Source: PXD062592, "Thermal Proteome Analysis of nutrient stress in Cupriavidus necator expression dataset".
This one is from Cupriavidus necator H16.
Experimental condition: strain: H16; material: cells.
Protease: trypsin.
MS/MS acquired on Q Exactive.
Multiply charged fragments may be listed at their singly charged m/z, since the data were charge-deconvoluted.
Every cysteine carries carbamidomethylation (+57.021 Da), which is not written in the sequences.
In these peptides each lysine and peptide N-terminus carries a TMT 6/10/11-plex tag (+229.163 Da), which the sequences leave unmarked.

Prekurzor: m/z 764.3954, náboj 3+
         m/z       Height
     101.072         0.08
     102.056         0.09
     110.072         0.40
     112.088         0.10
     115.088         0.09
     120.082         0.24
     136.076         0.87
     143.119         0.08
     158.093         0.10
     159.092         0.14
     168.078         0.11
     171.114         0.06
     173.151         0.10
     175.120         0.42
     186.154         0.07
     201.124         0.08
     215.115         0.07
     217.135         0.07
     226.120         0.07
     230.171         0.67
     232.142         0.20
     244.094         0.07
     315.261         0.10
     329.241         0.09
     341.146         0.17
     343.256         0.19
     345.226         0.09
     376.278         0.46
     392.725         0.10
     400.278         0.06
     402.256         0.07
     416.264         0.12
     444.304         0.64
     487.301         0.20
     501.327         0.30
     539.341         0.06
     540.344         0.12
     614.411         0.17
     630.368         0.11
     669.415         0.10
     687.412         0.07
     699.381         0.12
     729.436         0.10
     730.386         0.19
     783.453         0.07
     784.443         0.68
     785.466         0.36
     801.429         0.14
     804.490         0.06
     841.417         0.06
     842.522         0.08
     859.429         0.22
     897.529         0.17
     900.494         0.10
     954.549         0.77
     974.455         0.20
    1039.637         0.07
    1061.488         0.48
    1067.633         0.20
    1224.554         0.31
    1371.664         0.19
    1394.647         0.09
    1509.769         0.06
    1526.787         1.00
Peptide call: ITPQDLGLYSDENEAALGR (confidence 99%)
Formula: C96[13C]4H160N25[15N]O35
Monoisotopic mass: 2290.1644 Da
Precursor error: -0.0 ppm
Measured neutral mass: 2290.164 Da
Labelled peaks: imm. Q at 101.072, imm. E at 102.056, imm. R-NH3 at 112.088, imm. Y at 136.076, int. LG-CO at 143.119, y1-NH3 at 158.093, int. LG at 171.114, y1 at 175.120, y2-NH3 at 215.115, int. PQ at 226.120, intact tag at 230.171, y2 at 232.142, int. QD at 244.094, a1 at 315.261, int. PQD at 341.146, b1 at 343.256, y3 at 345.226, y4 at 416.264, b2 at 444.304, y5 at 487.301, b4 at 669.415, y7 at 730.386, b5 at 784.443, y8-H2O at 841.417, y8 at 859.429, b6 at 897.529, b7 at 954.549, y9 at 974.455, a8 at 1039.637, y10 at 1061.488, b8 at 1067.633, y11 at 1224.554, y13 at 1394.647